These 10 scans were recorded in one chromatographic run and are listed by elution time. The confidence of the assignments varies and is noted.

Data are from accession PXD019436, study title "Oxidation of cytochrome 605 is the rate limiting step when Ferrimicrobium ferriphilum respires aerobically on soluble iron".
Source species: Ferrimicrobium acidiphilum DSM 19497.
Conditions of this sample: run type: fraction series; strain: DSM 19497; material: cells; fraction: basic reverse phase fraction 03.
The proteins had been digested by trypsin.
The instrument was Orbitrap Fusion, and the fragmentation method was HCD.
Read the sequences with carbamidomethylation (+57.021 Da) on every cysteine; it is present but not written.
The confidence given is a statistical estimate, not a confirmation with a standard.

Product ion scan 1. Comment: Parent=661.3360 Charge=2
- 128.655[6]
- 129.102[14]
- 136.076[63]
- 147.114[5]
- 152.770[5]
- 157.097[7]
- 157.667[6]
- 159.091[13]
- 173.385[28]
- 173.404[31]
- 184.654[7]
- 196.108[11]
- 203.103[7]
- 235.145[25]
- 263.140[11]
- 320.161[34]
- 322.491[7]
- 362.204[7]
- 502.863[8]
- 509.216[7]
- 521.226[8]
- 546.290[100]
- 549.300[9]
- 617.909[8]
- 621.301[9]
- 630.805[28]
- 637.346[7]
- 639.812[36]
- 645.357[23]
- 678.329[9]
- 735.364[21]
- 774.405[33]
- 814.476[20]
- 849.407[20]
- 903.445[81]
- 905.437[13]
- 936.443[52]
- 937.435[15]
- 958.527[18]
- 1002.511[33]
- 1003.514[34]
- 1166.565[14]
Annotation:
m/z 546.290: y5
m/z 903.445: y8
m/z 136.076: imm Y
m/z 1003.514: y9 M+1
m/z 320.161: b3
m/z 1002.511: y9
m/z 774.405: y7
m/z 235.145: VY-CO internal
m/z 645.357: y6
m/z 129.102: a2
m/z 263.140: VY internal
m/z 521.226: YVEE internal
m/z 157.097: b2
m/z 362.204: y3
m/z 147.114: y1
Match: GVYVEEVPSSQK (99%)

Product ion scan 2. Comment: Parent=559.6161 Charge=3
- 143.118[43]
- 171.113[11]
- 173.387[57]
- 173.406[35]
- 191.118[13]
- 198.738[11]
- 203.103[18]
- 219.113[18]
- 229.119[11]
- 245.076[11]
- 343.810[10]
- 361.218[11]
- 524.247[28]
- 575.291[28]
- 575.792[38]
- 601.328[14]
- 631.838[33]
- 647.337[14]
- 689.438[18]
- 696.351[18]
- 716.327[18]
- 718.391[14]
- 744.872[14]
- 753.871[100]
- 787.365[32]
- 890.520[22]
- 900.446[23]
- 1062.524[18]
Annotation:
m/z 753.871: y13²⁺
m/z 143.118: a2
m/z 575.792: y10²⁺ M+1
m/z 631.838: y11²⁺
m/z 575.291: y10²⁺
m/z 689.438: y6
m/z 1062.524: y9
m/z 696.351: y12²⁺
m/z 744.872: y13-H2O²⁺
m/z 229.119: LD internal
m/z 245.076: DE internal
m/z 171.113: b2
m/z 361.218: y3
Match: GLDELSEEDKVTVSR (99%)

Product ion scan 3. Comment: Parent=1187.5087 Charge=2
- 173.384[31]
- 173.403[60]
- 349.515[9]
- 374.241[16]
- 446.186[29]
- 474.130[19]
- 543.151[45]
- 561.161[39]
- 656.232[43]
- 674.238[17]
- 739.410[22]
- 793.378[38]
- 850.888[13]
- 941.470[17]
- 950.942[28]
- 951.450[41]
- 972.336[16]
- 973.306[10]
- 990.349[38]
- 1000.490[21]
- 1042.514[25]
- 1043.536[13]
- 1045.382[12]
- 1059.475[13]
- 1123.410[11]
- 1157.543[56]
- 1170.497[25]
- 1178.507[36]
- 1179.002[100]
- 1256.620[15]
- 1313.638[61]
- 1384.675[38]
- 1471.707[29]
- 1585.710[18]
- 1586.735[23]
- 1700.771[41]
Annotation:
m/z 1179.002: parent-NH3²⁺
m/z 1313.638: y12
m/z 1157.543: y10
m/z 543.151: b5-H2O
m/z 656.232: b6-H2O
m/z 951.450: y18²⁺ M+1
m/z 1700.771: y16
m/z 561.161: b5
m/z 1384.675: y13
m/z 990.349: b9
m/z 793.378: y15²⁺
m/z 1178.507: parent-H2O²⁺
m/z 1471.707: y14
m/z 950.942: y18²⁺
m/z 1042.514: y9
m/z 739.410: y6
m/z 474.130: b4
m/z 941.470: y8
m/z 674.238: b6
m/z 972.336: b9-H2O
m/z 374.241: y3
m/z 1256.620: y11
m/z 850.888: y16²⁺
Match: CN[-17.0265]TDSIDNSAGVDTSDHEVNIK (70%)

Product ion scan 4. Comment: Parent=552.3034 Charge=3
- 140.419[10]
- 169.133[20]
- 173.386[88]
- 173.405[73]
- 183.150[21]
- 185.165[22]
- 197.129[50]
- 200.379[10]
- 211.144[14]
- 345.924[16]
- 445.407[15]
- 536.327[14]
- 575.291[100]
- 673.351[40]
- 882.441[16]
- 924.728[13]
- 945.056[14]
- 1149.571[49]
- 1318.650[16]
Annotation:
m/z 575.291: y11²⁺
m/z 197.129: b2
m/z 1149.571: y11
m/z 673.351: y13²⁺
m/z 183.150: PI-CO internal
m/z 169.133: a2
m/z 211.144: PI internal
Match: VPIPVPVAYHSFGGSK (60%)

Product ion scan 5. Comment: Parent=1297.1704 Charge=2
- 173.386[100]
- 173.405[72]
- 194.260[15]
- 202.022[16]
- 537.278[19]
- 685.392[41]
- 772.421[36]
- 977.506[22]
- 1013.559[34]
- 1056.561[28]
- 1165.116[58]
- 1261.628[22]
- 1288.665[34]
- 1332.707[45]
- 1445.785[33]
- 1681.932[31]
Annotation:
m/z 1165.116: y23²⁺
m/z 1332.707: y13
m/z 685.392: y6
m/z 772.421: y7
m/z 1013.559: y10
m/z 1288.665: parent-NH3²⁺
m/z 1445.785: y14
m/z 1681.932: y16
m/z 1261.628: b12
Match: TYPYGSTAAHVLGYVGAISPQ[+0.9840]QLAK (45%); or TYPYGSTAAHVLGYVGAISPQQ[+0.9840]LAK (40%)

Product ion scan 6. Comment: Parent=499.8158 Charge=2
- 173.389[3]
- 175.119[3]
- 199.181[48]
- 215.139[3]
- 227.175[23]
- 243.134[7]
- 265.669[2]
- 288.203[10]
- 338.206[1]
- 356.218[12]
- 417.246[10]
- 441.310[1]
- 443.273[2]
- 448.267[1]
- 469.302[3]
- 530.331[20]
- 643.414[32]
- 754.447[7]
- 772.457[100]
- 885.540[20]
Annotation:
m/z 772.457: y6
m/z 199.181: a2
m/z 643.414: y5
m/z 227.175: b2
m/z 885.540: y7
m/z 530.331: y4
m/z 356.218: b3
m/z 288.203: y2
m/z 417.246: y3
m/z 754.447: y6-H2O
m/z 243.134: LQ[+0.9840] internal
m/z 215.139: LQ[+0.9840]-CO internal
m/z 175.119: y1
m/z 469.302: b4
m/z 443.273: y7²⁺
m/z 265.669: y4²⁺
m/z 338.206: b3-H2O
m/z 441.310: a4
Match: LLQ[+0.9840]LLELR (99%)

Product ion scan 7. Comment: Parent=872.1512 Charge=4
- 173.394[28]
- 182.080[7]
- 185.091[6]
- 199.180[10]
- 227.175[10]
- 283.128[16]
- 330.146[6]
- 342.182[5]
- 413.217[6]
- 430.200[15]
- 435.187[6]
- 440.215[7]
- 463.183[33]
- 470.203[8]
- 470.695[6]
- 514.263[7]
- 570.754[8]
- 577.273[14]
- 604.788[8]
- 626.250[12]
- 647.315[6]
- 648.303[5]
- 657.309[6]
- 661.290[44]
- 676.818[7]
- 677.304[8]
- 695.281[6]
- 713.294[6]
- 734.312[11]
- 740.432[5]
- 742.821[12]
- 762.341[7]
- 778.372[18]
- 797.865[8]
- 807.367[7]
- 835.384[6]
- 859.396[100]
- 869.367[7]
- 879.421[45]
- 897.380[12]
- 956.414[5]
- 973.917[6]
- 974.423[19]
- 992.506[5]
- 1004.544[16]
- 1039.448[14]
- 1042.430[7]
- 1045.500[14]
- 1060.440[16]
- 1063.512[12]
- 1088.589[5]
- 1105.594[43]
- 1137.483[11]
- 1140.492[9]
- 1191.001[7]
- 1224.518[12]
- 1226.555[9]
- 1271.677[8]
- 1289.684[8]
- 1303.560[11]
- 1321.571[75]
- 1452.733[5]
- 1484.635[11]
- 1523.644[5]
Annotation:
m/z 859.396: y8
m/z 1321.571: y12
m/z 661.290: y12²⁺
m/z 1105.594: b10
m/z 463.183: PSYD internal
m/z 974.423: y9
m/z 283.128: y2
m/z 1004.544: b9
m/z 430.200: y8²⁺
m/z 577.273: PN[+0.9840]GHAV internal
m/z 1224.518: y11
m/z 742.821: y13²⁺
m/z 1137.483: y10
m/z 734.312: y13-NH3²⁺
m/z 1484.635: y13
m/z 1303.560: y12-H2O
m/z 227.175: b2
m/z 199.180: a2
m/z 1289.684: b12
m/z 1271.677: b12-H2O
m/z 1191.001: y23²⁺
m/z 182.080: y1
m/z 514.263: PPFAT internal
m/z 762.341: y7
m/z 185.091: PS internal
m/z 413.217: PPFA internal
m/z 647.315: y6
m/z 435.187: PSYS internal
m/z 973.917: y19²⁺
m/z 1452.733: b13
m/z 342.182: PPF internal
m/z 740.432: b7
m/z 956.414: y9-H2O
Match: LLPPFATTYTPSYSGAGGGYYPSYDPN[+0.9840]GHAVTY (95%)

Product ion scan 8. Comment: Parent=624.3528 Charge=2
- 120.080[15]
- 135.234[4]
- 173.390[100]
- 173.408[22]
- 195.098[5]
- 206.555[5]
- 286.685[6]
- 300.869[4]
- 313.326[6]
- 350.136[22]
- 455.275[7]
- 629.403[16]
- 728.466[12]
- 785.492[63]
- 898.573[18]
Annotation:
m/z 785.492: y7
m/z 350.136: b3
m/z 898.573: y8
m/z 629.403: y5
m/z 120.080: imm F
m/z 728.466: y6
Match: SDFLGVIDLLR (90%)

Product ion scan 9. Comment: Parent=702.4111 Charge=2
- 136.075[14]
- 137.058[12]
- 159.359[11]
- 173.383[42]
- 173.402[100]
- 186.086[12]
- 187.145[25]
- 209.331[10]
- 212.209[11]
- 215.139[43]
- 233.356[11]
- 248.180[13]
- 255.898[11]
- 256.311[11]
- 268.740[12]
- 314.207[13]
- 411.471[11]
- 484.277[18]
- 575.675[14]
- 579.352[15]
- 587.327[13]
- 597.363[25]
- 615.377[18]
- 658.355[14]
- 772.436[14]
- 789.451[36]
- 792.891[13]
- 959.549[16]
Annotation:
m/z 215.139: b2
m/z 789.451: y7
m/z 597.363: b6-H2O
m/z 187.145: a2
m/z 484.277: b5-H2O
m/z 615.377: b6
m/z 136.075: imm Y
m/z 772.436: y7-NH3
m/z 658.355: PVYLNA internal
m/z 314.207: b3
Match: TLVSTLPVYLNAL (85%)

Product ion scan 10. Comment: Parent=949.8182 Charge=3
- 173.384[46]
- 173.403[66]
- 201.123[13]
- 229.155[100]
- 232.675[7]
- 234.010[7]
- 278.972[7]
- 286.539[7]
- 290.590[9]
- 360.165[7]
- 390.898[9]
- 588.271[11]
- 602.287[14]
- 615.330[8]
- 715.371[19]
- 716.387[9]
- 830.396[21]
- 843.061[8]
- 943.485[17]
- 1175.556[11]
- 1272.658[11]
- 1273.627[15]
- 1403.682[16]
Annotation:
m/z 229.155: y2
m/z 830.396: b7
m/z 715.371: PDFLEI internal
m/z 943.485: b8
m/z 1403.682: b12
m/z 602.287: PDFLE internal
m/z 201.123: a2
m/z 1272.658: b11
m/z 588.271: b5
Match: DIPDFLEISLEMLGEAEVFTAGQIPL (60%)